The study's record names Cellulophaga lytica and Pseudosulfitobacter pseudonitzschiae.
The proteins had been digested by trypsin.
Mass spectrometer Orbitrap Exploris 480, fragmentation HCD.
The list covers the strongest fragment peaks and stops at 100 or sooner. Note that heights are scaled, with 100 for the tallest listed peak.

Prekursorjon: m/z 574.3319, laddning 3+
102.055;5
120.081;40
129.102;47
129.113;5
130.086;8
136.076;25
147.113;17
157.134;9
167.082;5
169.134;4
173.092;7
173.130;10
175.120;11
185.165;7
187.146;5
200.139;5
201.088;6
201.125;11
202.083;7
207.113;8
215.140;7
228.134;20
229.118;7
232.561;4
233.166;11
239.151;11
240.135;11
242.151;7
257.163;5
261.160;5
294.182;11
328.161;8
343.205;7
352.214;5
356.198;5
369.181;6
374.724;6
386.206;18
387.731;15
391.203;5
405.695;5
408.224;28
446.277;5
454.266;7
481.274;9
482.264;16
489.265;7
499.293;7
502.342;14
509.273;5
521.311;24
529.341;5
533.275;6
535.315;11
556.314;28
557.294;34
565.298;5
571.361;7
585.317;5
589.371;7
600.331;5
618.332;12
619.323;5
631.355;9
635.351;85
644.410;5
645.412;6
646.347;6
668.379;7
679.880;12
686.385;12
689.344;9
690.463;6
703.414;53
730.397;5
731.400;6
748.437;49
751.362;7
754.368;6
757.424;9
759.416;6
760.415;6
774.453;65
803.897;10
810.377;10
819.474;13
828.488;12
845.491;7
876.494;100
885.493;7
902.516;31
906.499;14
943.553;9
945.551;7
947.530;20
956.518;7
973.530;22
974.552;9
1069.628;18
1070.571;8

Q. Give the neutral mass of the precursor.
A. Mass (neutral) 1719.974 Da, computed as (m/z − 1.00728) × 3.

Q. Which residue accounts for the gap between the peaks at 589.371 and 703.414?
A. The distance between the peaks is 114.043, which fits the residue mass of asparagine (N), 114.043.

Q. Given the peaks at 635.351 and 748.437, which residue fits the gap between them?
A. Here the gap is 113.086, a match for leucine or isoleucine (L/I) with its residue mass of 113.084.

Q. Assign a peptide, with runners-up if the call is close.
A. KLFISNAAGAINLNFK (confidence 99%)

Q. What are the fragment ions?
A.
mz,ion
120.081,imm(F)
129.102,y1-H2O
130.086,y1-NH3
147.113,y1
173.130,int IS-CO
200.139,int IN-CO
201.125,int IS
202.083,int SN
228.134,int IN
242.151,int GAI
261.160,y4++
294.182,y2
343.205,b6-H2O++
352.214,b6++
374.724,y6++
386.206,int ISNA
387.731,b7++
391.203,y3-NH3
408.224,y3
502.342,b4
521.311,y4
535.315,b11-NH3++
571.361,b5-H2O
589.371,b5
618.332,y5-NH3
635.351,y5
686.385,b6-NH3
703.414,b6
731.400,y6-NH3
748.437,y6
757.424,b7-NH3
774.453,b7
819.474,y7
845.491,b8
876.494,y8
885.493,b9-NH3
902.516,b9
947.530,y9
956.518,b10-NH3

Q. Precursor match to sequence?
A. With a calculated m/z of 574.3297, the error comes to +3.9 ppm.